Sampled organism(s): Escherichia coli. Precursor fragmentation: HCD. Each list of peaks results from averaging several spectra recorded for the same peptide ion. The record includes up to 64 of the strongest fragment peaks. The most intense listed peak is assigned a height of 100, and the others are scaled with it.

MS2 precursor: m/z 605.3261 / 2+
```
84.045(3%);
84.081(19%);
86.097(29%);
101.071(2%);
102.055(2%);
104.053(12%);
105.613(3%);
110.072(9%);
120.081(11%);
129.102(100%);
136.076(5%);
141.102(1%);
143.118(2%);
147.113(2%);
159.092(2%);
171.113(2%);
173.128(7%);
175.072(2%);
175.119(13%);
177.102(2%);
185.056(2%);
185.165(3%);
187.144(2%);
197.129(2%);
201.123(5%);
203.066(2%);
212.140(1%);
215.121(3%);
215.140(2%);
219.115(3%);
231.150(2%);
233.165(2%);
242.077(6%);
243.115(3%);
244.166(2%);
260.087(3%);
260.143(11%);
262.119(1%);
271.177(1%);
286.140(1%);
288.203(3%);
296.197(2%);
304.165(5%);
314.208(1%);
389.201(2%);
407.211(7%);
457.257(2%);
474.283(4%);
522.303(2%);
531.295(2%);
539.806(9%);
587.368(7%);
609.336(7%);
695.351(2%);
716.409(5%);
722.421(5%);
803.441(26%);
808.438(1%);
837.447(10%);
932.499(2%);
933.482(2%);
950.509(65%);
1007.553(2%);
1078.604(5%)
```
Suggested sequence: MKFSELWLR
Certainty: near certain, 99%
Modifications: none | Chemical formula: C57H88N14O13S | Intensity explained: 53% | Protein match: Phenylalanine--tRNA ligase beta subunit (pheT, P07395) | Location: 1-9 | Organism: Escherichia coli | Order taken from the database: none
Explained peaks:
  950.509 y_7
  86.097 imm(L/I)
  803.441 y_6
  84.081 imm(K-NH3)
  175.119 y_1
  104.053 imm(M)
  260.143 b_2
  120.081 imm(F)
  539.806 y_8 2+
  407.211 b_3
  587.368 y_4
  1078.604 y_8
  716.409 y_5
  474.283 y_3
  84.045 imm(E-H2O)
  243.115 b_2-NH3
  288.203 y_2
  531.295 y_8-NH3 2+
  102.055 imm(E)
  932.499 y_7-H2O
  159.092 imm(W)
  389.201 b_3-H2O
  933.482 y_7-NH3
  457.257 y_3-NH3
  271.177 y_2-NH3